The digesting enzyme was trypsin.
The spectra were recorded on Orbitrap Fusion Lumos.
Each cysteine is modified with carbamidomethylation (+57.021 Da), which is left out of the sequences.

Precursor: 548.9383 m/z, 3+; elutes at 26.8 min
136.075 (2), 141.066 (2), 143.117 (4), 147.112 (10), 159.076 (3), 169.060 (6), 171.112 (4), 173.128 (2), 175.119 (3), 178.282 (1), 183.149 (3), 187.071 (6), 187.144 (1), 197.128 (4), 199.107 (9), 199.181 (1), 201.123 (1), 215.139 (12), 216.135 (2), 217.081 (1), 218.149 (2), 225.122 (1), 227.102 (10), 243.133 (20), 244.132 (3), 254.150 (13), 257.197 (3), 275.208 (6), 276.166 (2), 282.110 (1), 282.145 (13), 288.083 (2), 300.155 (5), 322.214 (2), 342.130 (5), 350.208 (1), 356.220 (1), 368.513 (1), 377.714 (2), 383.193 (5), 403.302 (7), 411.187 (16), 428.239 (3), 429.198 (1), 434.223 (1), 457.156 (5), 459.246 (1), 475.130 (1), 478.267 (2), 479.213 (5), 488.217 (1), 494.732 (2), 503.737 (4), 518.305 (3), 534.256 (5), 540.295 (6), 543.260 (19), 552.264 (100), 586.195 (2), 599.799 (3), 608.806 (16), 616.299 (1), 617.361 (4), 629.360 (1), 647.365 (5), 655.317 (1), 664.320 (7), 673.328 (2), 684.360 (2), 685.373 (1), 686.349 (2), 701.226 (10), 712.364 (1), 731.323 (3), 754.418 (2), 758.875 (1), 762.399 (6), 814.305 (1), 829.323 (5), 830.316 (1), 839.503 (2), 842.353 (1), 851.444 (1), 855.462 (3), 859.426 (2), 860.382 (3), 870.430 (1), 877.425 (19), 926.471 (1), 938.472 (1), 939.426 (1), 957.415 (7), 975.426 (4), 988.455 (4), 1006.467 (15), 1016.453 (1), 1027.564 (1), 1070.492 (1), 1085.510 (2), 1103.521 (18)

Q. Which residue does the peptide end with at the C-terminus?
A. K = lysine.

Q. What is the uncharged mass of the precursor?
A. 1643.793 Da; that is (m/z − 1.00728) times 3.

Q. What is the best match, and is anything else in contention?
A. EGLELPEDEDDKKK
Conf.: very likely
Other possibilities: -

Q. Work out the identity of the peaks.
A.
552.264  y9^2+
243.133  LE internal
877.425  y7
543.260  prec-NH3^3+
1103.521  y9
411.187  b4-H2O
608.806  y10^2+
1006.467  y8
282.145  b3-H2O
215.139  LE-CO internal
147.112  y1
227.102  PE internal
701.226  PEDEDD internal
199.107  PE-CO internal
664.320  y11-H2O^2+
403.302  y3
275.208  y2
762.399  y6
169.060  b2-H2O
187.071  b2
300.155  b3
342.130  PED internal
143.117  GL-CO internal
171.112  GL internal
988.455  y8-H2O
503.737  y8^2+
599.799  y10-H2O^2+
257.197  y2-H2O
159.076  a2
494.732  y8-H2O^2+
673.328  y11^2+
586.195  PEDED internal
1085.510  y9-H2O
356.220  LEL internal
225.122  LE-H2O internal
475.130  DEDD internal
429.198  b4